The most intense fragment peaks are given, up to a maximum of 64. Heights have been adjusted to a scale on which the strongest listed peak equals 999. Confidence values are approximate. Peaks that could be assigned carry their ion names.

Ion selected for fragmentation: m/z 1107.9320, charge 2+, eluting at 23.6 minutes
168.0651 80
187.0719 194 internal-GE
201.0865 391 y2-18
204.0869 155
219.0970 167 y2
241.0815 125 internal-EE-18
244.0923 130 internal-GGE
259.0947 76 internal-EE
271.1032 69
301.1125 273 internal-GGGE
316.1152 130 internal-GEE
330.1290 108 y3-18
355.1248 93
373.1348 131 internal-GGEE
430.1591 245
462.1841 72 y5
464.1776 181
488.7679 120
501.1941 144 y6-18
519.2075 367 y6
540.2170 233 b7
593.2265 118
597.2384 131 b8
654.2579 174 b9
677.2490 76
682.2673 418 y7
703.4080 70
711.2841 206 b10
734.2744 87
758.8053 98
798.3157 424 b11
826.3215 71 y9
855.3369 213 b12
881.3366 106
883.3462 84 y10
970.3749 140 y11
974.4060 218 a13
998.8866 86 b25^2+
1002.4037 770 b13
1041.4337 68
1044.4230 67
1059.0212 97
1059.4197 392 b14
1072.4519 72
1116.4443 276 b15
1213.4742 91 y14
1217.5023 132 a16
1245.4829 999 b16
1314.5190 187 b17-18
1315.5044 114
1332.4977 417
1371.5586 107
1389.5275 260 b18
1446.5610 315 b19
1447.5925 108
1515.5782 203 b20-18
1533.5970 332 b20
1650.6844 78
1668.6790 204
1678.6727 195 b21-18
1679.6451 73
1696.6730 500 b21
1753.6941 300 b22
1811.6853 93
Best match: GGSGGSHGGGSGFGGESGGSYGGGEEA (99%)
PTMs: none; Formula: C87H123N29O40; Calculated mass: 2213.8482 Da; Error: +0.6 ppm; Bonds covered: 17 of 26; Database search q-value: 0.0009; Observed mass: 2213.849 Da

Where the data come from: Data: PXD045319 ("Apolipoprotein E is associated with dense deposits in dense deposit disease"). Derived from Homo sapiens. FFPE kidney sections; glomeruli laser-microdissected, heat-extracted in Tris/zwittergent, reduced (TCEP), alkylated, trypsin/LysC digested; nanoLC C18 80-min gradient, DDA on Orbitrap Exploris 480 or Q Exactive HF. Proteolysis was carried out with trypsin.